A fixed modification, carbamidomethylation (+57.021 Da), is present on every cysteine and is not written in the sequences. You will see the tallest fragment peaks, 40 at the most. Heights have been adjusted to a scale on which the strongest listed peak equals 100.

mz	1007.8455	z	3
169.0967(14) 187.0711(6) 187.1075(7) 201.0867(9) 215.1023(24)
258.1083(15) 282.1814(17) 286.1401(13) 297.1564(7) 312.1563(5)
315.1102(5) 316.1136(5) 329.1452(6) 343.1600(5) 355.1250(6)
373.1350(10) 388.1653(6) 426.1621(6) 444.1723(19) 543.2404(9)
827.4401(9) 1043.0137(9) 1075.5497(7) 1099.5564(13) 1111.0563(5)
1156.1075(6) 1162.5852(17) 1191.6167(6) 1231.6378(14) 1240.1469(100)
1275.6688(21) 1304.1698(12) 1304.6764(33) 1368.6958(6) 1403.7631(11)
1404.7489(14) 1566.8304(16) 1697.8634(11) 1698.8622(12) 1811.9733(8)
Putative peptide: VDAEGAPALLNCLMYKLSYYRFGELK
Conf.: 99%
PTMs: only the fixed ones
Chemical formula: C138H213N33O39S2
Monoisotopic mass: 3020.5140 Da
Precursor error: +0.2 ppm
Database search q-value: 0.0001
Measured neutral mass: 3020.515 Da
Stretches of unproven order: V1-D2, G5-A6, N11-L13, Y19-K26
Peak annotations: 1240.1469 y20++, 1304.6764 y22++ isotope, 215.1023 b2, 1275.6688 y10, 282.1814 internal PAL, 1162.5852 y9, 1566.8304 y12, 258.1083 internal AEG, 169.0967 internal AP, 1231.6378 y20-NH3++, 1099.5564 y17++, 286.1401 b3, 1698.8622 y13 isotope, 1304.1698 y22++, 1403.7631 y11, 1697.8634 y13, 373.1350 internal DAEG, 543.2404 b6, 201.0867 internal AE, 1043.0137 y16++, 187.1075 a2, 297.1564 internal GAPA, 1075.5497 y8, 1368.6958 y23++, 1191.6167 y19++, 1156.1075 y18++, 187.0711 internal DA, 388.1653 internal LNC, 329.1452 internal AEGA, 316.1136 internal DAE

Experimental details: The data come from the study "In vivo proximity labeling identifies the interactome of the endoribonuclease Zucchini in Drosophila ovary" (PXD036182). This sample is of Drosophila melanogaster origin. Sample conditions: material: ovary; genotype: transgenic Zucchini-TurboID; treatment: bait: Zucchini-TurboID; extract: streptavidin-enriched biotinylated peptides. The protein sample was treated with trypsin for digestion. Instrument: Orbitrap Eclipse; fragmentation: HCD.